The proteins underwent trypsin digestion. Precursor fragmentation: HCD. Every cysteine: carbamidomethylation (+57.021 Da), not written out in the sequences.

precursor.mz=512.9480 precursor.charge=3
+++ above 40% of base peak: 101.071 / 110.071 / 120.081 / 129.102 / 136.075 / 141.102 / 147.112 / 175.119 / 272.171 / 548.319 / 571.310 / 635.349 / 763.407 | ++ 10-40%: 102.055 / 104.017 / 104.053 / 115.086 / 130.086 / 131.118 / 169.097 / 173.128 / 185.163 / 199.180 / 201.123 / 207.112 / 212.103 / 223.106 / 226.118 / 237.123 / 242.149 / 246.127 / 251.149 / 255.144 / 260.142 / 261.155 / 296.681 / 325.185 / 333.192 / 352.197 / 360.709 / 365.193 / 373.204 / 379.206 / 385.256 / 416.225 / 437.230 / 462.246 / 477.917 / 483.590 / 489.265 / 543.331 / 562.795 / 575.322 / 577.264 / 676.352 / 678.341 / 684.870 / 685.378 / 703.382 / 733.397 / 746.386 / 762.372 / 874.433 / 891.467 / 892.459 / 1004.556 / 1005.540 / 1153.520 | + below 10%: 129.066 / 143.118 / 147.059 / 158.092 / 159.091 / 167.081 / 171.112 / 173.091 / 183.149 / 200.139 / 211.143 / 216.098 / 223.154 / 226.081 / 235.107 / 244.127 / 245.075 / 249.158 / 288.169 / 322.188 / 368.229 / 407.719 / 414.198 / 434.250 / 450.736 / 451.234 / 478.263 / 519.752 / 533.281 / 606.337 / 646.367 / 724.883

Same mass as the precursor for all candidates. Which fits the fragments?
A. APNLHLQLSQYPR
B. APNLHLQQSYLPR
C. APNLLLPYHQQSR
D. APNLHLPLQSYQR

Candidate B, APNLHLQQSYLPR. Compare the matched b and y ions: 11 for A, 14 for B, 5 for C and 9 for D.

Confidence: firm
Matched peaks: y1 175.119; y2 272.171; y3 385.256; y4 548.319; y5 635.349; y6 763.407; y7 891.467; y8 1004.556; y9^2+ 571.310; y11^2+ 684.870; y12^2+ 733.397; y12^3+ 489.265; b2 169.097; b5 533.281; b6 646.367; y1-NH3 158.092; y3-NH3 368.229; y6-NH3 746.386; y6-H2O^2+ 373.204; y7-NH3 874.433; y7-H2O^2+ 437.230; y9-NH3^2+ 562.795; y11-NH3^2+ 676.352; y12-NH3^2+ 724.883; b7-NH3^2+ 379.206; a2 141.102; a3 255.144; internal LP-CO 183.149; internal LP 211.143; internal PN 212.103; internal QS 216.098; internal LH-CO 223.154; internal LQ 242.149; internal LH 251.149; internal PNL 325.185; internal NLH 365.193; internal PNLH 462.246; immonium Q 101.071; immonium H 110.071; immonium Y 136.075